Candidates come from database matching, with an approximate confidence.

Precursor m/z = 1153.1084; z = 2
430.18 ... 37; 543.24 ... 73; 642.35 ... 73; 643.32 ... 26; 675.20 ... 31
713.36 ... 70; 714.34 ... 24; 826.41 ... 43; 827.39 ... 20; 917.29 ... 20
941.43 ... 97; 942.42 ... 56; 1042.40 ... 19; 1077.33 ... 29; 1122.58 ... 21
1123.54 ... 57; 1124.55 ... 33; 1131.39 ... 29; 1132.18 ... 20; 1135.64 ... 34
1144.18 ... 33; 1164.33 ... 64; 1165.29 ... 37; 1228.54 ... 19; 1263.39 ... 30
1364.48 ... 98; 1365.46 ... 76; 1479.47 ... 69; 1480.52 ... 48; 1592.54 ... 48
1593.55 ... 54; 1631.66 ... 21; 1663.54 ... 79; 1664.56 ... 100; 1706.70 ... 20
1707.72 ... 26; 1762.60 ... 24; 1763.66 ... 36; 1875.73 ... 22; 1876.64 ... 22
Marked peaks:
675.20	y6
917.29	y8 +LE
1077.33	y9 +C(+57.02)
1164.33	y10 +S
1263.39	y11 +V
1364.48	y12 +T
1479.47	y13 +D
1592.54	y14 +L
1663.54	y15 +A
1762.60	y16 +V
1875.73	y17 +L
430.18	b2 +(+229.16)-TV
543.24	b3 +L
642.35	b4 +V
713.36	b5 +A
826.41	b6 +L
941.43	b7 +D
1042.40	b8 +T
1228.54	b10 +VS
1123.54	b9-18
1144.18	parent-18^2
643.32	b4 13C
714.34	b5 13C
827.39	b6 13C
942.42	b7 13C
1124.55	b9-18 13C
1165.29	y10 13C
1365.46	y12 13C
1480.52	y13 13C
1593.55	y14 13C
1664.56	y15 13C
1876.64	y17 13C
ID: (+229.16)-TVLVALDTVSC(+57.02)LEQGNNSR
Est. probability: 99%
Also possible: none in contention
Modifications: a TMT 6/10/11-plex tag on the N-terminus and carbamidomethylation on C11 | Molecular formula: C93[13C]4H166N27[15N]O34S | Intensity explained: 88% | Bond coverage: 11 of 18

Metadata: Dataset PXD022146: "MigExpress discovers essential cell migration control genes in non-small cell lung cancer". The sample was prepared from Homo sapiens. Recorded for this sample: material: cultured cells (cell lysate); medium: RPMI with 10% FBS. The proteins underwent trypsin digestion. Instrument: Orbitrap Fusion Lumos (fragmentation by CID). Fragments were measured at unit resolution, so match them within 0.5 m/z.